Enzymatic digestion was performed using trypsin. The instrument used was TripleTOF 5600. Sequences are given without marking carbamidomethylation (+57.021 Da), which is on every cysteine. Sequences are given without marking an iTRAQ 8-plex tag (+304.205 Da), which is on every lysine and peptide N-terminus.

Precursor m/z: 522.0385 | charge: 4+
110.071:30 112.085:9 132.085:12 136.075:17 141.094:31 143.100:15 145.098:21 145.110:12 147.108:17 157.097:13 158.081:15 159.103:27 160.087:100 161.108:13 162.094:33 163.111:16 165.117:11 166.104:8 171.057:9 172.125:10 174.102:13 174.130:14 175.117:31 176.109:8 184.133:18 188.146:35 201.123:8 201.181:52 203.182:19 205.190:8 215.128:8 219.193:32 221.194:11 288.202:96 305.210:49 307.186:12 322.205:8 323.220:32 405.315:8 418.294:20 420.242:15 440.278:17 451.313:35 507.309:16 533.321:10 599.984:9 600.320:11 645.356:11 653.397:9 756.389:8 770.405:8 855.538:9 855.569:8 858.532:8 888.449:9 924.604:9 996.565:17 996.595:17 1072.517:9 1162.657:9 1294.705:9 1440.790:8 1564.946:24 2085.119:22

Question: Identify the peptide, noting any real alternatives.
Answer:
1. LRPARDPSNELEDLR	99%

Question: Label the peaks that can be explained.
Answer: imm(R-NH3) = 112.085, y1 = 175.117, y2 = 288.202, tag ion = 305.210, b1 = 418.294, b6 2+ = 507.309, b13 3+ = 599.984, b13 3+ isotope = 600.320, y5 = 645.356, y13 2+ = 756.389, y7 = 888.449, b6-NH3 = 996.595, y9 = 1072.517, b9-NH3 = 1294.705, b10 = 1440.790, parent = 2085.119

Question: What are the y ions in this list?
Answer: y1, y2, y5, y7, y9 and y13.

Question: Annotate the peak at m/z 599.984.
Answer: The annotation at m/z 599.984 is b13 3+, which stands for the first 13 residues (LRPARDPSNELED), charge 3+.

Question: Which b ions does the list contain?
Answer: b1, b6, b10 and b13.